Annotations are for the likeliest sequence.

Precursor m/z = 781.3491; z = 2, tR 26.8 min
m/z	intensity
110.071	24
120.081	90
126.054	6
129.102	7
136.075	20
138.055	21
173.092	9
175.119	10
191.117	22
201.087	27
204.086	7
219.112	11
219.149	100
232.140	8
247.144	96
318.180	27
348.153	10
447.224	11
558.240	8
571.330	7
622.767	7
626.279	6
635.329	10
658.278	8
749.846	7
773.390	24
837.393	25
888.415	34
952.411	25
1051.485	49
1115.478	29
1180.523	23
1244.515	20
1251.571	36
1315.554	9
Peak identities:
y1: 175.119
y2: 232.140
y5: 635.329
y7: 837.393
y8: 952.411
y9: 1115.478
y9^2+: 558.240
y10: 1244.515
y10^2+: 622.767
y11: 1315.554
y11^2+: 658.278
b2: 247.144
b3: 318.180
b4: 447.224
y5-CH4SO: 571.330
y7-CH4SO: 773.390
y8-CH4SO: 888.415
y9-CH4SO: 1051.485
y10-CH4SO: 1180.523
y11-CH4SO^2+: 626.279
a2: 219.149
internal-AE-CO: 173.092
internal-FA-CO: 191.117
internal-AE: 201.087
internal-FA: 219.112
internal-FAE: 348.153
immonium F: 120.081
immonium Y: 136.075
Possible sequences:
- VFAEYDSDQM(+15.99)KGR - 99%
Mods: oxidation on M10
Chemical formula: C66H100N18O24S
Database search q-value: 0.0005
Protein match: Uncharacterized protein (DPMN_145644, A0A9D4J1D9)
Protein positions: 452-464
Organism: Dreissena polymorpha
Residues whose order the peaks leave open: V1-F2, S7-D8, Q9-K11

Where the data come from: Taxon: Dreissena polymorpha. The proteins were cleaved with trypsin. Instrument: Q Exactive HF.